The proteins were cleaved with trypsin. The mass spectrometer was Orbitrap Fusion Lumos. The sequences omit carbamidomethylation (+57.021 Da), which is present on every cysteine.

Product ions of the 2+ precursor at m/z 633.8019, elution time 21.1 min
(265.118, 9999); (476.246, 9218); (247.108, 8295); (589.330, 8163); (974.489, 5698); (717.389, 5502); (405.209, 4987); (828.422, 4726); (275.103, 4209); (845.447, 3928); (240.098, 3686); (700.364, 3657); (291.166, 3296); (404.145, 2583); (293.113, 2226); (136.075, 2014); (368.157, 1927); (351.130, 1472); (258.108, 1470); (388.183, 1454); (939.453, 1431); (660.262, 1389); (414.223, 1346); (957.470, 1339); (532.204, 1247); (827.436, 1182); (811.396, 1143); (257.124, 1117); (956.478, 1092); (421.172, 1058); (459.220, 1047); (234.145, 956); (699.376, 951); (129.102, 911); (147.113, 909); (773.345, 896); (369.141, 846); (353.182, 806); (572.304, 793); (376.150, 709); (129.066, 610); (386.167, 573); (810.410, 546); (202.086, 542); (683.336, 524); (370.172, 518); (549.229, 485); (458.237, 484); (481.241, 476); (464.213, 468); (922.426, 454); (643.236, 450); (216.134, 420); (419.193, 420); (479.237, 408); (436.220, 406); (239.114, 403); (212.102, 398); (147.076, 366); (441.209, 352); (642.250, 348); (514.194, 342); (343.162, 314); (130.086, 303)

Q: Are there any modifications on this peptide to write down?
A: Modifications to report: none.

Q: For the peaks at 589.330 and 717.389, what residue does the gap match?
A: The step is 128.059; glutamine (Q) has residue mass 128.059 and matches it.

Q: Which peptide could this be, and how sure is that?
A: EYEQQLANGSK, almost certain, 99%

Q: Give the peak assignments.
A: 265.118 = a2, 476.246 = y5, 589.330 = y6, 974.489 = y9, 717.389 = y7, 405.209 = y4, 828.422 = y8-17, 275.103 = b2-18, 845.447 = y8, 240.098 = internal EQ-18, 700.364 = y7-17, 291.166 = y3, 404.145 = b3-18, 293.113 = b2, 136.075 = imm. Y, 368.157 = internal EQQ-18, 258.108 = internal EQ, 388.183 = y4-17, 660.262 = b5-18, 414.223 = y8-18^2, 957.470 = y9-17, 532.204 = b4-18, 827.436 = y8-18, 257.124 = internal QQ, 956.478 = y9-18, 421.172 = internal YEQ, 459.220 = y5-17, 234.145 = y2, 699.376 = y7-18, 129.102 = y1-18, 147.113 = y1, 773.345 = b6-18, 572.304 = y6-17, 386.167 = internal EQQ, 549.229 = internal YEQQ, 458.237 = y5-18, 216.134 = y2-18, 479.237 = y9-17^2, 130.086 = y1-17